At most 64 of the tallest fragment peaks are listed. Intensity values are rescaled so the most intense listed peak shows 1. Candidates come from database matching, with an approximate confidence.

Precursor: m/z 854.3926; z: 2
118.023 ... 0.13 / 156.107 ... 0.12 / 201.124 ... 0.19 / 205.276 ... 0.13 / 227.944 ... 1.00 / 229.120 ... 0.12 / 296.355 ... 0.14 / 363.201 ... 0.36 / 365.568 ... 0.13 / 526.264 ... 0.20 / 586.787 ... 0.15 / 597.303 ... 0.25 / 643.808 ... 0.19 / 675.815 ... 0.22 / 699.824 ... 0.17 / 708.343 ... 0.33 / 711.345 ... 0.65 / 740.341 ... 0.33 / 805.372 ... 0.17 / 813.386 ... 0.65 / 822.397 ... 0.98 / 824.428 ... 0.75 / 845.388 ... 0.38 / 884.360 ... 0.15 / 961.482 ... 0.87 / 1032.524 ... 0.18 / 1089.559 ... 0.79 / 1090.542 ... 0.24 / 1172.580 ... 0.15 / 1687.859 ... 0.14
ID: EVENM(+15.99)GAHLNAYSTR
Confidence in the match: 99%
Alternatives: none found
Modified residues: oxidation on M5; Chemical formula: C70H110N22O26S; Monoisotopic mass: 1706.7682 Da; Mass error: +1.4 ppm; Matched intensity: 67%; Bonds covered: 10 of 14; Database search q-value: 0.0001; Protein: Cytochrome b-c1 complex subunit 1, mitochondrial (LOC101719627, G5AVL7); Protein positions: 112-126; Observed mass: 1706.771 Da
Fragment annotation: 822.40 = precursor-CH4SO++, 961.48 = y8+, 1089.56 = y10+, 824.43 = y7+, 711.35 = y6+, 845.39 = precursor-H2O++, 363.20 = y3+, 740.34 = y13++, 708.34 = y13-CH4SO++, 597.30 = y5+, 675.82 = y12++, 526.26 = y4+, 201.12 = a2+, 1032.52 = y9+, 884.36 = b8+, 1172.58 = y11-CH4SO+, 229.12 = b2+

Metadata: Species in the dataset: Mus musculus and Heterocephalus glaber. Recorded for this sample: extract: in-gel tryptic digest. Proteins were subjected to digestion with trypsin. Tandem mass spectra were obtained on Orbitrap Exploris 480 by means of HCD fragmentation.